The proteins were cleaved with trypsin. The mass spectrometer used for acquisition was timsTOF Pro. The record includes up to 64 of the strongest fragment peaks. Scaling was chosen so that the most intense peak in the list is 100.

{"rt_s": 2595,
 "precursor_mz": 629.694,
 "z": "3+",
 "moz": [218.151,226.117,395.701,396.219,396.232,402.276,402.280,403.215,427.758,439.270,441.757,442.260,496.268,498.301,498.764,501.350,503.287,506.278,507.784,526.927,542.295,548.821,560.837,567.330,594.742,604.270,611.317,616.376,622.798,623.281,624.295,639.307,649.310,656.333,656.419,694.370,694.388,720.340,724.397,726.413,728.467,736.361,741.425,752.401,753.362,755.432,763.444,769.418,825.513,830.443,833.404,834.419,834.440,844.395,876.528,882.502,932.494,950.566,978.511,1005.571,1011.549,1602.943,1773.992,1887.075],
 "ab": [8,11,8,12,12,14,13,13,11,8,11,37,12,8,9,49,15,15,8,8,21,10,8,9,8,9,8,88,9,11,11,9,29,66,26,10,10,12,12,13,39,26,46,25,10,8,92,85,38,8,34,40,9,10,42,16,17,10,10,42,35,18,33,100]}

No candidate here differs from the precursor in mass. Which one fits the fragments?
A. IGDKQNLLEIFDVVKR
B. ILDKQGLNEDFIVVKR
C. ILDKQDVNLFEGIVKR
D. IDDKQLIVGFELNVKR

A; IGDKQNLLEIFDVVKR. Matched b and y fragment ions: 15 for A, 10 for B, 2 for C and 2 for D.

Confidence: 99%
Fragment ions: 396.22 (b4-H2O) | 402.28 (y3) | 441.76 (b8^2) | 501.35 (y4) | 503.29 (y8^2) | 506.28 (b9^2) | 542.30 (b5) | 616.38 (y5) | 639.31 (b6-NH3) | 656.33 (b6) | 741.43 (a7) | 752.40 (b7-NH3) | 763.44 (y6) | 769.42 (b7) | 876.53 (y7) | 882.50 (b8) | 1005.57 (y8) | 1011.55 (b9) | 1773.99 (y15) | 1887.08 (p)